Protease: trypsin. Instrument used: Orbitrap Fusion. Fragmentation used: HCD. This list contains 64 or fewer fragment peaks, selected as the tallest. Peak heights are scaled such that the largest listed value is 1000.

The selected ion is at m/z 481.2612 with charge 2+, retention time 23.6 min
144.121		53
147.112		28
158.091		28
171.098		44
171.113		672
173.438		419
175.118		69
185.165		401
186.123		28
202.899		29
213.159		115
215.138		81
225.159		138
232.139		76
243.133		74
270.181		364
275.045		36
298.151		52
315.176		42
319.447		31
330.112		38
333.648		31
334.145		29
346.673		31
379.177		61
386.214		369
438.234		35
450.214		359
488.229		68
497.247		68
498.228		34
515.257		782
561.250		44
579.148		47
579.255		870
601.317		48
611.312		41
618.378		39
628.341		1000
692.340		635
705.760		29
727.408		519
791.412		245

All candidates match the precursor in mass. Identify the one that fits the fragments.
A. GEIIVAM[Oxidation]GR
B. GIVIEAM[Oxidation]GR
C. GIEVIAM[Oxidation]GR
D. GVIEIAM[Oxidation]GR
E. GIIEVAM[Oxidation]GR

B fits best.

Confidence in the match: 99%
Ions assigned: 628.341 [y6-CH4SO], 579.255 [y5], 515.257 [y5-CH4SO], 171.113 [b2], 692.340 [y6], 727.408 [y7-CH4SO], 185.165 [internal-IV-CO], 386.214 [y4-CH4SO], 270.181 [b3], 450.214 [y4], 791.412 [y7], 213.159 [internal-IV], 215.138 [internal-IE-CO], 232.139 [y2], 243.133 [internal-IE], 175.118 [y1], 379.177 [y3], 561.250 [y5-H2O], 315.176 [y3-CH4SO], 346.673 [y6++], 158.091 [y1-NH3]